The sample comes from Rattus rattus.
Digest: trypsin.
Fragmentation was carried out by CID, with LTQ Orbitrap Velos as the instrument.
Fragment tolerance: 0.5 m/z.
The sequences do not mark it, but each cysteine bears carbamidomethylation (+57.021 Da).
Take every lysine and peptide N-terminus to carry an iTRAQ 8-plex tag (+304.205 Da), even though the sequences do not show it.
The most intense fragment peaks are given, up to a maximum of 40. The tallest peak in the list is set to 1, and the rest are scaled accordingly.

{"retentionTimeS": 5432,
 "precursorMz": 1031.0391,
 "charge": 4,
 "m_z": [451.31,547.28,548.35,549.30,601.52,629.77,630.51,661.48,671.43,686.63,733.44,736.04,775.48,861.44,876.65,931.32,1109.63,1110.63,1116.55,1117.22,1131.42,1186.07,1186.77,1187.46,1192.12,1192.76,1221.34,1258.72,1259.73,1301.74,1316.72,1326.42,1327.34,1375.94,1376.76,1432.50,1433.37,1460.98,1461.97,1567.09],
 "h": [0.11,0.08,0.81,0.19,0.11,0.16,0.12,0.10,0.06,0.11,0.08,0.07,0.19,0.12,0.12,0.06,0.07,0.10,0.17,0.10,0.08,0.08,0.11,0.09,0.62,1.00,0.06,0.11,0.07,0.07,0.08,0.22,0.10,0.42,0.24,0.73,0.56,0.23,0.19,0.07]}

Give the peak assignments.
451.31 = y1 +K; 548.35 = y2 +P; 661.48 = y3 +L; 775.48 = y4 +N; 876.65 = y5 +T; 601.52 = y8²⁺ +PNN; 1258.72 = y9 +G; 629.77 = y9²⁺; 686.63 = y10²⁺ +L; 736.04 = y11²⁺ +V; 1131.42 = y18²⁺; 733.44 = b4; 861.44 = b5 +Q; 1109.63 = b7 +TF; 1221.34 = b18²⁺; 1326.42 = b20²⁺ +PI; 1375.94 = b21²⁺ +V; 1432.50 = b22²⁺ +L; 1460.98 = b23²⁺ +G; 1187.46 = y19²⁺ or y29³⁺; 549.30 = y2 M+1; 1259.73 = y9 M+1

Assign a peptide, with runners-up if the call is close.
EEAVQTFSYLCDLIESNHPIVLGPNNTNLPK (high, 99%)

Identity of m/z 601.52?
m/z: 601.52 | Ion: y8²⁺ | Description: the last 8 residues (PNNTNLPK), charge 2+

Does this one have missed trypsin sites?
No.

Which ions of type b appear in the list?
b4, b5, b7, b18, b20, b21, b22 and b23.